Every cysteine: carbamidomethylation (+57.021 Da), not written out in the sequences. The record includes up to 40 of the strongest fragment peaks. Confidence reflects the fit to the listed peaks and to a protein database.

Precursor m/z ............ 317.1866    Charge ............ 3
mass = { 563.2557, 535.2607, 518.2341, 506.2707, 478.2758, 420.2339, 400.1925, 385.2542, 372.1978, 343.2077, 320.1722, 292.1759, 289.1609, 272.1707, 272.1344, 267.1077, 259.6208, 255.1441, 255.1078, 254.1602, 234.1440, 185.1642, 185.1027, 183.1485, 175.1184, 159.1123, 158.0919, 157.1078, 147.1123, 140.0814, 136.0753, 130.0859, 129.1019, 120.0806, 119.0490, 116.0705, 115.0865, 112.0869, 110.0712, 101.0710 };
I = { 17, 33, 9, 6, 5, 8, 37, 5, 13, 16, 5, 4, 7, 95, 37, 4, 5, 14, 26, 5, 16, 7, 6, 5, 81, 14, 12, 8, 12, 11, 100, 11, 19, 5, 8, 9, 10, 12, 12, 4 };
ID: SVRYPISK, 0.98
Modifications: none | Elemental formula: C43H72N12O12 | Theoretical neutral mass: 948.5393 Da | Precursor mass error: -1.4 ppm | Backbone bonds with an ion: 4 of 7 | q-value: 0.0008 | Protein: Aggrecan core protein (ACAN, F7C3C6) | Location: 306-313 | Observed mass: 948.538 Da
Fragment annotation:
y1 147.11
y2 234.14
b3 343.21
b4 506.27
y1-H2O 129.10
y1-NH3 130.09
a2 159.11
a4 478.28
imm R-NH3 112.09
imm Y 136.08

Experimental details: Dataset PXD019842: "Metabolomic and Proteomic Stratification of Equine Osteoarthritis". The sample under study is from Equus caballus. Experimental condition: material: synovial fluid; extract: ProteoMiner depleted. The peptides result from digestion with trypsin. Acquisition instrument: Q Exactive.